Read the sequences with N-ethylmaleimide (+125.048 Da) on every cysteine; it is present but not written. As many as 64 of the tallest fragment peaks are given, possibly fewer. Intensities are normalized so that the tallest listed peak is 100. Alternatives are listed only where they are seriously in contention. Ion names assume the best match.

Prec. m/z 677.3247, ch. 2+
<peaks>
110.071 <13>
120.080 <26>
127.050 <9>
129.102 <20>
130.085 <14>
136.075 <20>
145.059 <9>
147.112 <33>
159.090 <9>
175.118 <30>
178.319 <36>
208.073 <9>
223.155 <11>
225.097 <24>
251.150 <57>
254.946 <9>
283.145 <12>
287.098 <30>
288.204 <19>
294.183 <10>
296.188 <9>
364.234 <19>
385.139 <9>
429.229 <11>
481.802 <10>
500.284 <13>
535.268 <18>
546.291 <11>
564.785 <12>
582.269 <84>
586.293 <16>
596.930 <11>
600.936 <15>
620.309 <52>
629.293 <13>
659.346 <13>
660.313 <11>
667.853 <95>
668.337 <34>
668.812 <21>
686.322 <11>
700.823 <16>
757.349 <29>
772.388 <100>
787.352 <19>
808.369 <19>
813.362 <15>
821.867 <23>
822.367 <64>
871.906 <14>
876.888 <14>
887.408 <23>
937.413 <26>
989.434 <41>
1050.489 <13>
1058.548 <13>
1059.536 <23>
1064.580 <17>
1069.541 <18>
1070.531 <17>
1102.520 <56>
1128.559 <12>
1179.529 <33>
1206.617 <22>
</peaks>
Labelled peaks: 120.080 is imm(F), 136.075 is imm(Y), 175.118 is y1, 283.145 is a2, 546.291 is y4, 582.269 is b4, 668.812 is p-NH3²⁺, 772.388 is y6, 808.369 is b6, 887.408 is y7, 937.413 is b7, 1050.489 is b8, 1179.529 is b9
Likeliest peptide: FYRDPEEIER 99%
Calculated mass: 1352.6361 Da
Mass error: -0.9 ppm
Backbone bonds with an ion: 6 of 9
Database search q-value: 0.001
Protein match: Small ribosomal subunit protein uS2 (FGENESH: predicted gene_3.346, A0A061AVR2)
Protein positions: 206-215
Protein's organism: Rhodotorula toruloides
Neutral mass: 1352.635 Da

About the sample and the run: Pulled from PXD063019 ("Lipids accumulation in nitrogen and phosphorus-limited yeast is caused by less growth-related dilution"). The study's record names Yarrowia lipolytica and Rhodotorula toruloides. Conditions of this sample: strain: IFO0880; material: cells; method: label-free data-dependent acquisition, Orbitrap Fusion Lumos. Digestion protease: trypsin. Which fragmentation method? HCD.